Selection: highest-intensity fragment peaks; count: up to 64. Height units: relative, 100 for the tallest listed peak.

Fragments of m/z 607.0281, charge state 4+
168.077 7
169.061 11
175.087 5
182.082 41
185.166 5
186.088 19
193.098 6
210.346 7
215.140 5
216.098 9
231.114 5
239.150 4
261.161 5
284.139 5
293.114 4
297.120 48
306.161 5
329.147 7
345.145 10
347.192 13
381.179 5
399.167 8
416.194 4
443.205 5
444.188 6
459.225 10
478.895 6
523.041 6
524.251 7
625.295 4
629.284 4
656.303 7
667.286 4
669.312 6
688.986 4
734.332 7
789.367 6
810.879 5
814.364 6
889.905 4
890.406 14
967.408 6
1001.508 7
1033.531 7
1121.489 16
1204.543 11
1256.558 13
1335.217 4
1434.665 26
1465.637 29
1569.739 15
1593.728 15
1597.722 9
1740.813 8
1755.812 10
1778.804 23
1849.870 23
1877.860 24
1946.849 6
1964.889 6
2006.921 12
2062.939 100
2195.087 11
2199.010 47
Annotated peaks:
182.082  y1
345.145  y2
667.286  y5
967.408  y7
1465.637  y11
1593.728  y12
1778.804  y14
889.905  y14(2+)
1964.889  y15
186.088  b2
168.077  b2-H2O
169.061  b2-NH3
297.120  b3-NH3
443.205  b4-H2O
444.188  b4-NH3
629.284  b5-H2O
814.364  b7-H2O
1740.813  b14-H2O
1877.860  b15-H2O
2006.921  b16-NH3
2062.939  b17-H2O
216.098  int SQ
284.139  int PW
What it could be:
1. QGQFWGQKPWSQHYHQGYY (0.99)
Modifications: none | Elemental formula: C115H145N31O29 | Mass error: +0.3 ppm | Matched intensity: 52% | Bonds covered: 9 of 18 | Neutral mass: 2424.083 Da | Order not shown by the fragments: Q1-G2, Q3-F4, G6-Q7, P9-Q12, H13-Y14, H15-G17

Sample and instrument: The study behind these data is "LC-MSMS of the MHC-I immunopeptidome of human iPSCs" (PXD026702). Taxon: Homo sapiens. Sample conditions: strain: Fibro-iPSC; material: cells; treatment: untreated; extract: MHC class I immunoprecipitation (W6/32). Protease digestion: not performed. The mass spectrometer used for acquisition was Q Exactive HF.